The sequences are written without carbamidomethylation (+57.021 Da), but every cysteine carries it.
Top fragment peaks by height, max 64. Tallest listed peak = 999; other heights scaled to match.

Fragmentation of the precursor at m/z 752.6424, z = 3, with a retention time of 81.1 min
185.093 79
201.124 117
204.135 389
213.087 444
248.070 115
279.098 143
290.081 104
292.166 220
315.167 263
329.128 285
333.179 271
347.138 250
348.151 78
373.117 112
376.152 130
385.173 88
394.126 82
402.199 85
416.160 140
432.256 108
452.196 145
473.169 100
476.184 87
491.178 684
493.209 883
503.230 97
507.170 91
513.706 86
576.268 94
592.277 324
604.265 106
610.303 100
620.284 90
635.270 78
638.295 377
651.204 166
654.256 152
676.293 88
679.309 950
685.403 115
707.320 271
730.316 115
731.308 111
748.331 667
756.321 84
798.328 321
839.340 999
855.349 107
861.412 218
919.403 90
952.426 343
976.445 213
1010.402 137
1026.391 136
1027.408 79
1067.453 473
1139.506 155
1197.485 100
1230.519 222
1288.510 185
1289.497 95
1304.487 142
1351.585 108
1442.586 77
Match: YKCSVCP[Oxidation]DYDLCSVCEGK - 75%; anything else - 25%
Measured neutral mass: 2254.905 Da
Peak labels: 204.135 y2, 333.179 y3, 493.209 y4, 592.277 y5, 679.309 y6, 839.340 y7, 952.426 y8, 1067.453 y9, 1230.519 y10, 292.166 b2, 452.196 b3, 638.295 b5, 798.328 b6, 513.706 b8^2, 1304.487 b10, 315.167 y3-H2O, 476.184 y4-NH3, 620.284 b5-H2O, 610.303 a5, 248.070 CS internal, 279.098 DY internal, 290.081 CE internal, 329.128 CSV-H2O internal, 347.138 CSV internal, 394.126 DYD internal, 507.170 CSVC internal

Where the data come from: Organism(s): Homo sapiens. The sample: material: cell line lysate, R-catcher-enriched proteins; treatment: R-catcher pull-down (N-terminal arginylation binder); extract: whole-protein tryptic digest, high-pH RPLC fractionated; fraction: high-pH fraction 10. Proteolytic enzyme: trypsin. Run on Q Exactive, fragmented with HCD.